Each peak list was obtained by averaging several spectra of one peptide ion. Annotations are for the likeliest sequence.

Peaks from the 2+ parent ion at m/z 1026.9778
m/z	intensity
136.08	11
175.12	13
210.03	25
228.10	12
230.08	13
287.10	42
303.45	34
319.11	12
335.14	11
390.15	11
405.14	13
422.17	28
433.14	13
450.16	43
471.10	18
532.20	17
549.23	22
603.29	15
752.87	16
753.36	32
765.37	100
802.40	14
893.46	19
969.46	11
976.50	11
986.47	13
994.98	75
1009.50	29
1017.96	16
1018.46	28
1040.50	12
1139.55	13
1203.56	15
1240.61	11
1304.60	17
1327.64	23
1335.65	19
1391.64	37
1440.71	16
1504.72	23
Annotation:
  136.08 Imm-Y
  175.12 y1+
  230.08 b2+
  287.10 b3+
  335.14 internal NGY
  422.17 a4+
  433.14 b4-NH3+
  450.16 b4+
  532.20 b5-NH3+
  549.23 b5+
  752.87 y12++
  765.37 y6+
  802.40 y13++
  893.46 y7+
  969.46 y16++
  976.50 y8-CH4SO+
  994.98 parent-CH4SO++
  1018.46 parent-NH3++
  1040.50 y8+
  1139.55 y9-CH4SO+
  1203.56 y9+
  1240.61 y10-CH4SO+
  1304.60 y10+
  1327.64 y11-CH4SO+
  1391.64 y11+
  1440.71 y12-CH4SO+
  1504.72 y12+
Peptide call: DNGYVLSTYM[+15.9949]KPGYWSR
Confidence: 99%
Alternative assignments: none close
Mods: oxidation on M10
Formula: C93H133N23O28S
Theoretical neutral mass: 2051.9411 Da
Intensity explained: 72%
Backbone bonds with an ion: 12 of 16

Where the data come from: Organism: Escherichia coli. Ions fragmented via HCD.